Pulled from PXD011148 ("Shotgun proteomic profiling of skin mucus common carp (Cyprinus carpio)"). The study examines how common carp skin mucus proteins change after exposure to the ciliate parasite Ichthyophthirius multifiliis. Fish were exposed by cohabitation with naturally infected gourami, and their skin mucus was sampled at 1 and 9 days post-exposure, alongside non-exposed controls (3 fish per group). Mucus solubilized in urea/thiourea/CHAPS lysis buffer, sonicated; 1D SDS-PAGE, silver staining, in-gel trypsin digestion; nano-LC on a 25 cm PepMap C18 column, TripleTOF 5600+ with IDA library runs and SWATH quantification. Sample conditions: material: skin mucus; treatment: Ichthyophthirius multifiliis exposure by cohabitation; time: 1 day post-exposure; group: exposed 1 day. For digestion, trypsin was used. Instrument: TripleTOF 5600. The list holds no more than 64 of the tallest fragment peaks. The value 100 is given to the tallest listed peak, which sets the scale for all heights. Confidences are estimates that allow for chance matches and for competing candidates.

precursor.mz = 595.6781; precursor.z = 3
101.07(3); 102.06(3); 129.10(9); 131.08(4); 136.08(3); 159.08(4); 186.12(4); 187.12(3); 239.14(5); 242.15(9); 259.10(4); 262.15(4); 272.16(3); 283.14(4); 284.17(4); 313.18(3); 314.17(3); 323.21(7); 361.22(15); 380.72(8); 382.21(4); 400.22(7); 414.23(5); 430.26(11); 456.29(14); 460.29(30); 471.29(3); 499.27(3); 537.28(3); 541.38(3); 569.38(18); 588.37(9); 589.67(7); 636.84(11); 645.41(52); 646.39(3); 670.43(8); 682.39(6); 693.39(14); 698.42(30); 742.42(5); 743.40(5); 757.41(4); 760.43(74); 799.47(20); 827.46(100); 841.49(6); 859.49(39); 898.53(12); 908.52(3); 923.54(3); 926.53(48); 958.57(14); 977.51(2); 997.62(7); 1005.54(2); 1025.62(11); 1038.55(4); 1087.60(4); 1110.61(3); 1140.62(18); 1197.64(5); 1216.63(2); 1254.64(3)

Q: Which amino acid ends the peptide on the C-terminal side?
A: Arginine (R).

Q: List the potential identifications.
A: VRTVIEEVVDGKVVSR [0.99]

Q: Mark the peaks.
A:
102.06	E immonium
186.12	int(GK)
262.15	y2
314.17	int(VVD)
323.21	y6²⁺
361.22	y3
380.72	y7²⁺
414.23	b7²⁺
430.26	y8²⁺
456.29	b4
460.29	y4
541.38	a5
569.38	b5
588.37	y5
589.67	p-H2O³⁺
645.41	y6
698.42	b6
742.42	y7-H2O
743.40	y7-NH3
760.43	y7
799.47	a7
827.46	b7
841.49	y8-H2O
859.49	y8
898.53	a8
908.52	b8-H2O
926.53	b8
958.57	y9
1025.62	b9
1087.60	y10
1140.62	b10
1197.64	b11
1216.63	y11